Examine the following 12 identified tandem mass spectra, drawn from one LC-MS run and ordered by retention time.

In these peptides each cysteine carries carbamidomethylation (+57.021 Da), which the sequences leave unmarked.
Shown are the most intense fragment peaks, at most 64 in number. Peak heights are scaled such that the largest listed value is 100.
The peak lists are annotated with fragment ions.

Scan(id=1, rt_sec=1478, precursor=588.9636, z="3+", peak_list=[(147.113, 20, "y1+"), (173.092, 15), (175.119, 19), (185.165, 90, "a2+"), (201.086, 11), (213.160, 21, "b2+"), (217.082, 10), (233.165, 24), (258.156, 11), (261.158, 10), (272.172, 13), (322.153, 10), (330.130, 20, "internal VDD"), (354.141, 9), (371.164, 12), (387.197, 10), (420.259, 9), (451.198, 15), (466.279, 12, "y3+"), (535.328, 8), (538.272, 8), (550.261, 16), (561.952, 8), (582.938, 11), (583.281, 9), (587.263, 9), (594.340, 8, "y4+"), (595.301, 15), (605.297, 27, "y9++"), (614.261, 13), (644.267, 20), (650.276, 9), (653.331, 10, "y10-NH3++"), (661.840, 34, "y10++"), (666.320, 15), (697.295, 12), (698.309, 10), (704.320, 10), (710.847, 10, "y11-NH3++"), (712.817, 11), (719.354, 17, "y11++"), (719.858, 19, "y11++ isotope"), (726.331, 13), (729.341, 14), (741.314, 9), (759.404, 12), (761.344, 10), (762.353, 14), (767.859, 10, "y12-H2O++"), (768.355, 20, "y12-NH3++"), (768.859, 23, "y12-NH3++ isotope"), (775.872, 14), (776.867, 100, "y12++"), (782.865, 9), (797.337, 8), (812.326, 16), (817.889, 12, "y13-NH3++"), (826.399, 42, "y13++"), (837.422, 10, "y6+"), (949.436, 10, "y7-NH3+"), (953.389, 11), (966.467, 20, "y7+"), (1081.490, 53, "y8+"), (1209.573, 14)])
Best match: IVDDLKDENEQYRK
Conf.: high, 99%
Close rivals: none in contention
Precursor mass error: -0.0 ppm
Intensity explained: 54%
Bonds covered: 11 of 13

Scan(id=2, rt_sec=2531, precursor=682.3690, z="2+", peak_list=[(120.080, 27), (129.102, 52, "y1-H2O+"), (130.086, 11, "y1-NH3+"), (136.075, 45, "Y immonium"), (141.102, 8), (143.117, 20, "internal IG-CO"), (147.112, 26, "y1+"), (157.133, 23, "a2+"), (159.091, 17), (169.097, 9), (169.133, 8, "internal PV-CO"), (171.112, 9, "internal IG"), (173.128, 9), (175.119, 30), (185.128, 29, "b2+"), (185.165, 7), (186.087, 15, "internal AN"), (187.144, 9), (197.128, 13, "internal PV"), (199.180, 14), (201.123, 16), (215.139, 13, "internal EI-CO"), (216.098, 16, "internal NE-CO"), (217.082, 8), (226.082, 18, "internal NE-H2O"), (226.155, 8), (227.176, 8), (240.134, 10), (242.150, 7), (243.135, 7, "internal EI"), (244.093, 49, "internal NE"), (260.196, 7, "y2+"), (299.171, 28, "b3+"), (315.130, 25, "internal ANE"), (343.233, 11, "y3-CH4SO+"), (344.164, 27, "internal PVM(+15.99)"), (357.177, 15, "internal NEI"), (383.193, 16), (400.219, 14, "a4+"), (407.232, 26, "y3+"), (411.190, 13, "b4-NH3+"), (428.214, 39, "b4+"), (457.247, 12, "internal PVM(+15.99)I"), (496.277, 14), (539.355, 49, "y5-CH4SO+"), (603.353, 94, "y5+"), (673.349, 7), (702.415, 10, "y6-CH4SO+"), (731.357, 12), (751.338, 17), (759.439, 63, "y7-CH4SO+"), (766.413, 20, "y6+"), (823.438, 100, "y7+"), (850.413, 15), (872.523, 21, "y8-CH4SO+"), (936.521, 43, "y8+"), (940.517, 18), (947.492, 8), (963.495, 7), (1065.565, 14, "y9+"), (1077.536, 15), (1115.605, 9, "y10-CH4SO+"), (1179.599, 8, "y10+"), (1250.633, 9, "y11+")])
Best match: IANEIGYPVM(+15.99)IK
Conf.: high, 99%
Close rivals: none in contention
Precursor mass error: +1.3 ppm
Intensity explained: 76%
Bonds covered: 10 of 11

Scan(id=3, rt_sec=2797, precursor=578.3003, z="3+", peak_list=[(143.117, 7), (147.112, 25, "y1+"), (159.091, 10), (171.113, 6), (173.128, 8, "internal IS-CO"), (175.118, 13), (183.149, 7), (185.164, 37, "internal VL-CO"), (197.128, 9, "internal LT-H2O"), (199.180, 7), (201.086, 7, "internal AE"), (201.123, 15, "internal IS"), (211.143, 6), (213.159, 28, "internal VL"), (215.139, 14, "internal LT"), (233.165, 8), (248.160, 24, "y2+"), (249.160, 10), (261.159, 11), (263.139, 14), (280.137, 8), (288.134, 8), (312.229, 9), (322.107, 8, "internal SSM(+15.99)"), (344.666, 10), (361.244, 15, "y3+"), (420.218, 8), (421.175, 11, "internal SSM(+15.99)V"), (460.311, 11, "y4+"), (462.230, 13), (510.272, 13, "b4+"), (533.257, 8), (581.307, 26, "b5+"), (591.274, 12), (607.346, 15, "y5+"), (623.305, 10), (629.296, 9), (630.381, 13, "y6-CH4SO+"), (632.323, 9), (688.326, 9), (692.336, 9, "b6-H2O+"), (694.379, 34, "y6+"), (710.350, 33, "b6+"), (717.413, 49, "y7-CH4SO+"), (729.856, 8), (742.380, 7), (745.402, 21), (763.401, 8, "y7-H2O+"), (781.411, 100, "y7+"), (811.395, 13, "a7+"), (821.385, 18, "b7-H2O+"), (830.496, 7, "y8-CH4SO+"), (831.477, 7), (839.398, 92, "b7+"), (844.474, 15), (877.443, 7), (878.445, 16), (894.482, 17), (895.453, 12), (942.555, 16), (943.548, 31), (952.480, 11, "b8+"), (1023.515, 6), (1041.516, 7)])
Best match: KSFFAEEISSM(+15.99)VLTK
Conf.: high, 99%
Close rivals: none in contention
Precursor mass error: +2.2 ppm
Intensity explained: 63%
Bonds covered: 11 of 14

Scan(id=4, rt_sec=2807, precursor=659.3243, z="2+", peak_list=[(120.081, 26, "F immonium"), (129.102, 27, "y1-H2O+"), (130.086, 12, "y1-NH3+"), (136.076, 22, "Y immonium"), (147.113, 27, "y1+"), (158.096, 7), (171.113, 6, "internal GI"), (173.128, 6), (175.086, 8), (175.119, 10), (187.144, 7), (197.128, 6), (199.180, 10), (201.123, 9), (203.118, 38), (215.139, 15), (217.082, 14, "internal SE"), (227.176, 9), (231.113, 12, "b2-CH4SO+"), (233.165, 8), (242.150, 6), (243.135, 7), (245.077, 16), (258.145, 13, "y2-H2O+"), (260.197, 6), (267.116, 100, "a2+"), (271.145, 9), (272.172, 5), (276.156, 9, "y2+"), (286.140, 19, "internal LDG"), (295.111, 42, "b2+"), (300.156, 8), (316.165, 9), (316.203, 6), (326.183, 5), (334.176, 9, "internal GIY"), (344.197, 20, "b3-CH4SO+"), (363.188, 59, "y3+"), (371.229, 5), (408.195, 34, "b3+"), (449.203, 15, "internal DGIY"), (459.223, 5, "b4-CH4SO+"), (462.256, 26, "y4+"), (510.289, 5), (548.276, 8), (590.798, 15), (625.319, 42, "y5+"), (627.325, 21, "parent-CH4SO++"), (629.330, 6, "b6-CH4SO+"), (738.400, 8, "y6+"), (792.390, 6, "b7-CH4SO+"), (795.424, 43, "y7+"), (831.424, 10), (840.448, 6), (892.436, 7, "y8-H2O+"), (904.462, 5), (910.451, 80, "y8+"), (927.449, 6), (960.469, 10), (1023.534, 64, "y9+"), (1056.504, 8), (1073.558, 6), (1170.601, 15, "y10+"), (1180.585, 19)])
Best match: M(+15.99)FLDGIYVSEK
Conf.: high, 99%
Close rivals: none in contention
Precursor mass error: +1.4 ppm
Intensity explained: 72%
Bonds covered: 10 of 10

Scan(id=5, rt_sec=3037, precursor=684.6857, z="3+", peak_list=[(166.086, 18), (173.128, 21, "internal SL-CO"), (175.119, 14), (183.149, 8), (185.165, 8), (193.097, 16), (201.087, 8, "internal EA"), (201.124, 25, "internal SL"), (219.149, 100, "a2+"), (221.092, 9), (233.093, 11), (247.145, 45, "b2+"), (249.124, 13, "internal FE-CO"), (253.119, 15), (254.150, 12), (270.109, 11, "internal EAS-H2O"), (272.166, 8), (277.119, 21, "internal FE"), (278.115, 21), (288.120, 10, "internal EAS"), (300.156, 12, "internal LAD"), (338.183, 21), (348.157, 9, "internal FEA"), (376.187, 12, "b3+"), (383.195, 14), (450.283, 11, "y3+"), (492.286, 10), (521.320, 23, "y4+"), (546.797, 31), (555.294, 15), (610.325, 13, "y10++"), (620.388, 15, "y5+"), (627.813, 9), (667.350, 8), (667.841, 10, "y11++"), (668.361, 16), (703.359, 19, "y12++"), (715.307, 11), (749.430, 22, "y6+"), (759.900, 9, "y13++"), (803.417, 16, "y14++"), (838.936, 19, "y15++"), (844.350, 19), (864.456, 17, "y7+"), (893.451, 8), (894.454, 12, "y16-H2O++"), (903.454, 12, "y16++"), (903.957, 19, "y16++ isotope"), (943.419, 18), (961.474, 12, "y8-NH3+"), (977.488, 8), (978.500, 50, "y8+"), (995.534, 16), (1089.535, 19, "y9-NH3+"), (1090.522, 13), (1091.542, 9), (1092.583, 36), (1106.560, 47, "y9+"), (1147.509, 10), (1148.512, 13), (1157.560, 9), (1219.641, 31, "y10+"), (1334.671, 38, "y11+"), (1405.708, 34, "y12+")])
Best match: VFEASLADLQNDEVAFRK
Conf.: high, 99%
Close rivals: none in contention
Precursor mass error: +1.4 ppm
Intensity explained: 63%
Bonds covered: 14 of 17

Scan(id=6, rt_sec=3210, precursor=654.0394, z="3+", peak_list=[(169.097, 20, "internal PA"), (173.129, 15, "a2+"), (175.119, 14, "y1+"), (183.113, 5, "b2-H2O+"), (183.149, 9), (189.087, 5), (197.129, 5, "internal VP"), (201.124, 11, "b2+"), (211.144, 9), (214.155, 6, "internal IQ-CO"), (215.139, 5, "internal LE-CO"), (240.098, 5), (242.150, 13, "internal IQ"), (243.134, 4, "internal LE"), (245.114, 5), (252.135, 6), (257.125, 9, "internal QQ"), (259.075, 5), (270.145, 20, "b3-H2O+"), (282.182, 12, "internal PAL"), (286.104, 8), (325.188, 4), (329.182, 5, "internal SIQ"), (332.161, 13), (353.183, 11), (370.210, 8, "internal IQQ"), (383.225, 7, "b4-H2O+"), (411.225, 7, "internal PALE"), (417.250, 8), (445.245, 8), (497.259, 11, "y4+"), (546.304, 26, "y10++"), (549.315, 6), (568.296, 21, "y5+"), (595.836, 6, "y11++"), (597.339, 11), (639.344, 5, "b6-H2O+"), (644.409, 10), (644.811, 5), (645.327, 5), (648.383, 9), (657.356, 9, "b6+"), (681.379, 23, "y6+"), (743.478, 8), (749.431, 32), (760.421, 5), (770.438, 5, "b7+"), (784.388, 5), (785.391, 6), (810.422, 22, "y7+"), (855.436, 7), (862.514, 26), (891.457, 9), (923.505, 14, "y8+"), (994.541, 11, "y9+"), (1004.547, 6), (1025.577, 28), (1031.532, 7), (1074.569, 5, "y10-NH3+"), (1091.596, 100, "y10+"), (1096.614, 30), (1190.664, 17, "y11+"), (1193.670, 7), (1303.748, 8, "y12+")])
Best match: ISSIQQIVPALELANAHR
Conf.: high, 99%
Close rivals: none in contention
Precursor mass error: +3.2 ppm
Intensity explained: 58%
Bonds covered: 11 of 17

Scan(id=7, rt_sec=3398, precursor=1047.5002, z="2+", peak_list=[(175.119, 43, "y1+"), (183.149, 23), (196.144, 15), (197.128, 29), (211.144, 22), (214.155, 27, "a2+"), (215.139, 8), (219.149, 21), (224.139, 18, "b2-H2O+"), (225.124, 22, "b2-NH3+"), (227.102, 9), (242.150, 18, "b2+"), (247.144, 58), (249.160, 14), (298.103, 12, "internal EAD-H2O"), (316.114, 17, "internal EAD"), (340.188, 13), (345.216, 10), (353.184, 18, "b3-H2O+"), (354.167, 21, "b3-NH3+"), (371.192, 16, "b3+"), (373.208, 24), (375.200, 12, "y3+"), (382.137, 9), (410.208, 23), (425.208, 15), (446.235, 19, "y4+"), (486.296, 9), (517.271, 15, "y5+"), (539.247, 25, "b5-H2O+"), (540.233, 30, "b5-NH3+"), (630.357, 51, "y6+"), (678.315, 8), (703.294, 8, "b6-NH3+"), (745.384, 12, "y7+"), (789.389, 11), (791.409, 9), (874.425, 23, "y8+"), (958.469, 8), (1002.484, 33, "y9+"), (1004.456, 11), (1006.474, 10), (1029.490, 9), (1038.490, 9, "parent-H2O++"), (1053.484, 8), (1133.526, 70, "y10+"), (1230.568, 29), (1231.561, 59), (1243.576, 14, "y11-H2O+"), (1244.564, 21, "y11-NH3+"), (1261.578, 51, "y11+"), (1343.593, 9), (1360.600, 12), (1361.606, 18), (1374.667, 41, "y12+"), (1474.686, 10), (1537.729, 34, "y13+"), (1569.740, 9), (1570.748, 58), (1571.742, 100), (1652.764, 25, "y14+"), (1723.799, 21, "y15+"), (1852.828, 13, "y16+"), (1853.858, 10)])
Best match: QLEADYLQMQEDLAAAER
Conf.: high, 99%
Close rivals: none in contention
Precursor mass error: +5.9 ppm
Intensity explained: 52%
Bonds covered: 15 of 17

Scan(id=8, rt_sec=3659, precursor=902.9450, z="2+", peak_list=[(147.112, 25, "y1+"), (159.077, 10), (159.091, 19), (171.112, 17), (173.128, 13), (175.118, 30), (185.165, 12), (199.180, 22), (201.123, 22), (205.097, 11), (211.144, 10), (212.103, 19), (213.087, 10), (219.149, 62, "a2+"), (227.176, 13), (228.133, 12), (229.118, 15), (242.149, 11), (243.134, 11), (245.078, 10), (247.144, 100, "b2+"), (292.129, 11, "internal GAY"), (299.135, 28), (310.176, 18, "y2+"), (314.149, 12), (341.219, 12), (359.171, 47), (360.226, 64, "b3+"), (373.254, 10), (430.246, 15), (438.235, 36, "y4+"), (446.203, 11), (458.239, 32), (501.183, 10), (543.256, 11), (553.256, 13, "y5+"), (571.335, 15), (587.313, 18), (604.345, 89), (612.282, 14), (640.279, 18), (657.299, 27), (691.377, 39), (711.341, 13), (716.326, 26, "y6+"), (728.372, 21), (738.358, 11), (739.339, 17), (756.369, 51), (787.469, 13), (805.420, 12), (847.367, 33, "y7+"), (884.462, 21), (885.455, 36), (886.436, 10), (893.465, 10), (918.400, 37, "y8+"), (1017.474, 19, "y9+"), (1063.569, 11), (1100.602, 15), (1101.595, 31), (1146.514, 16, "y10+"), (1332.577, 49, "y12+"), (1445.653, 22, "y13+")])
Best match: VFLLGEEVAMYDGAYK
Conf.: high, 99%
Close rivals: none in contention
Precursor mass error: +0.1 ppm
Intensity explained: 36%
Bonds covered: 12 of 15

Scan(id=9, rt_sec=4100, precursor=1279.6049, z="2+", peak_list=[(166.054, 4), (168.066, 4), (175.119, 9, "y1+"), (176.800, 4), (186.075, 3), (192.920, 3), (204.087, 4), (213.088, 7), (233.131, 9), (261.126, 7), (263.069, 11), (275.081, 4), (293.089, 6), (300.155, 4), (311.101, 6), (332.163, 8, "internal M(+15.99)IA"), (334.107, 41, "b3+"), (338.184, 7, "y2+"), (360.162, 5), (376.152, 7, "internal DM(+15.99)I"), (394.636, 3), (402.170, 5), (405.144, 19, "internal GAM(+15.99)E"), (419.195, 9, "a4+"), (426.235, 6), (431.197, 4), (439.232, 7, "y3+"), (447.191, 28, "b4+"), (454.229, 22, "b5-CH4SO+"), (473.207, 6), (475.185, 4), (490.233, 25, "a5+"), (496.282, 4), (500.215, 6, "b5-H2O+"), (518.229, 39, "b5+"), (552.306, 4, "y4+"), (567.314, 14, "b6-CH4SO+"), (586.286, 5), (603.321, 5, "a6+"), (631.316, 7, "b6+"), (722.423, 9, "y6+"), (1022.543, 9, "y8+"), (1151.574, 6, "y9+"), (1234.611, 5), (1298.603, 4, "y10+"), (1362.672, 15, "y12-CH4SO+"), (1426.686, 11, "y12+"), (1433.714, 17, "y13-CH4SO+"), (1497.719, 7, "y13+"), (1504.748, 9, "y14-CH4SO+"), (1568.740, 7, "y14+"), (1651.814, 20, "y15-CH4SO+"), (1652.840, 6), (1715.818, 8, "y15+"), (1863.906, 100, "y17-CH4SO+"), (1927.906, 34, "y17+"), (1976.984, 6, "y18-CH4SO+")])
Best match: ADM(+15.99)IAIPDFAAGAM(+15.99)ENWGLITYR
Conf.: high, 99%
Close rivals: none in contention
Precursor mass error: -1.1 ppm
Intensity explained: 80%
Bonds covered: 16 of 22

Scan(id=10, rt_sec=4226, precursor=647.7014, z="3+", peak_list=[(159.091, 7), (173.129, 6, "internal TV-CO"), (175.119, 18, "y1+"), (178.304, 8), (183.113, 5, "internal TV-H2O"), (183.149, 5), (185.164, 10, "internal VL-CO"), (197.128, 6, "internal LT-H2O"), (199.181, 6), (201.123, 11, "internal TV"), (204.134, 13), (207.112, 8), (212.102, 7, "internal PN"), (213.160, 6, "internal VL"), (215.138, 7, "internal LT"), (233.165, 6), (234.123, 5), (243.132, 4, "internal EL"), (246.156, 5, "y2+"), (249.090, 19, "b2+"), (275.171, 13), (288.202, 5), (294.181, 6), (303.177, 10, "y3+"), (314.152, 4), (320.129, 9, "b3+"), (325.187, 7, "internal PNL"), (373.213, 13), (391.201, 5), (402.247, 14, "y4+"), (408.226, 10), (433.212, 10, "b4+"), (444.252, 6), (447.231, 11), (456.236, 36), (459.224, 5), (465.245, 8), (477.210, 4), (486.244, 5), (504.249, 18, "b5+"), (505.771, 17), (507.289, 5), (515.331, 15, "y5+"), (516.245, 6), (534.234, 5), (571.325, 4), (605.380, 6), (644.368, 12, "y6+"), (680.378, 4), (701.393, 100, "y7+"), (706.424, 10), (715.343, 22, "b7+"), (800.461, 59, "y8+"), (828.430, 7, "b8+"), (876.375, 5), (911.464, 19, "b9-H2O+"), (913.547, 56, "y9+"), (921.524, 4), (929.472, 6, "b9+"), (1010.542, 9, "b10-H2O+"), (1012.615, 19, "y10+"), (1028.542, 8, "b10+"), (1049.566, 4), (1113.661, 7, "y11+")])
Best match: M(+15.99)TAIAPNLTVLVGELVGAR
Conf.: high, 99%
Close rivals: none in contention
Precursor mass error: +3.0 ppm
Intensity explained: 66%
Bonds covered: 16 of 18

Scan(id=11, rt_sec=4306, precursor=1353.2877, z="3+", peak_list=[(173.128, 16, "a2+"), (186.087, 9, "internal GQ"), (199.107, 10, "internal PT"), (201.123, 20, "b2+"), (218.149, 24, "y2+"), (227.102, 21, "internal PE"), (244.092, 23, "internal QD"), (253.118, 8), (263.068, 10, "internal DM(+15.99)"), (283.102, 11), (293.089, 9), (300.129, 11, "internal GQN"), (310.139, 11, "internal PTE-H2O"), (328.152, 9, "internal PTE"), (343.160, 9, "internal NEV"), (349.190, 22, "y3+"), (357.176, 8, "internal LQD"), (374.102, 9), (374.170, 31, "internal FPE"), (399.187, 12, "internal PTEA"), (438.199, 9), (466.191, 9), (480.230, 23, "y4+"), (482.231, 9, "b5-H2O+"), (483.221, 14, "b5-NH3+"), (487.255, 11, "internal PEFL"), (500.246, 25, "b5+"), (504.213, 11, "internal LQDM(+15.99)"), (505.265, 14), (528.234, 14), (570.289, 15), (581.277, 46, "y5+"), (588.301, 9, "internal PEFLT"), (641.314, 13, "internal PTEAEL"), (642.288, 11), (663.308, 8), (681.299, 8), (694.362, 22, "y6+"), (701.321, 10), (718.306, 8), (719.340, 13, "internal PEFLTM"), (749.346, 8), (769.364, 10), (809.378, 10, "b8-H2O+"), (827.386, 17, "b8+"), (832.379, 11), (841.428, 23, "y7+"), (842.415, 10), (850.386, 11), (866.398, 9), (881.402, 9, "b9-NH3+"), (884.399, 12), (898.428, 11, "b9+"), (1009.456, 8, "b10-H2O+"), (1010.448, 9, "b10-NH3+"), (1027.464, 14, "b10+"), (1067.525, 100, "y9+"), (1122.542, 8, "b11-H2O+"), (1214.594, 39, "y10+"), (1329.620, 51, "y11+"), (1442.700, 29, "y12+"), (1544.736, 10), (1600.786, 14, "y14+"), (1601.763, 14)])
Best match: SLGQNPTEAELQDM(+15.99)INEVDADGNGTIDFPEFLTMMAK
Conf.: fairly high, 90%
Close rivals: none in contention
Precursor mass error: +3.3 ppm
Intensity explained: 77%
Bonds covered: 16 of 36

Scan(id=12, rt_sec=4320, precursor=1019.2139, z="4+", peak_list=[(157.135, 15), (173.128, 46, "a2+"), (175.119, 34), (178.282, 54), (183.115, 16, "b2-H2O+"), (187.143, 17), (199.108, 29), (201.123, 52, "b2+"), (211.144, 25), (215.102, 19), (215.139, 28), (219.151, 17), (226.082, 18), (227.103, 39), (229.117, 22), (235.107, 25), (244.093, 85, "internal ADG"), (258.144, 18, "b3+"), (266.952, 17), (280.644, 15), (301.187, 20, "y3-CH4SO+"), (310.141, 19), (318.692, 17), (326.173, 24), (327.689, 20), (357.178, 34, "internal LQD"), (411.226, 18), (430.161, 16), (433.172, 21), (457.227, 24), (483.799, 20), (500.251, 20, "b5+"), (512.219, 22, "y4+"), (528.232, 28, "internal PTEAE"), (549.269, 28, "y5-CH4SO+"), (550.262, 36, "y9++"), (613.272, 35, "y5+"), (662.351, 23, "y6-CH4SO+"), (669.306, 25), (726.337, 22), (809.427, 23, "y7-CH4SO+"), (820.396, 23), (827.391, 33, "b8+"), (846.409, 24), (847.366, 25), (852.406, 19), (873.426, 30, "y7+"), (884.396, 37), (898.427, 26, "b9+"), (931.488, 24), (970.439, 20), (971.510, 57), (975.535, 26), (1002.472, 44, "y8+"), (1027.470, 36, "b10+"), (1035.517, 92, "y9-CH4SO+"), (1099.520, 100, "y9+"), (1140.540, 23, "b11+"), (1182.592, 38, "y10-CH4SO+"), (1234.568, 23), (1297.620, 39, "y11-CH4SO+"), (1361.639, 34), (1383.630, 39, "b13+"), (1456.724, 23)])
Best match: SLGQNPTEAELQDMINEVDADGNGTIDFPEFLTM(+15.99)M(+15.99)AK
Conf.: fairly high, 90%
Close rivals: none in contention
Precursor mass error: +0.9 ppm
Intensity explained: 51%
Bonds covered: 13 of 36

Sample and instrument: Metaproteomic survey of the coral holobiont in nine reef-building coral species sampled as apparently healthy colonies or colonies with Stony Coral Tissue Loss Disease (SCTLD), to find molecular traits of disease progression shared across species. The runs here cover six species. Sample conditions: organism: Meandrina meandrites; material: coral nubbin (tissue with skeleton). Enzymatic digestion was performed using trypsin. Instrument used: Orbitrap Fusion Lumos.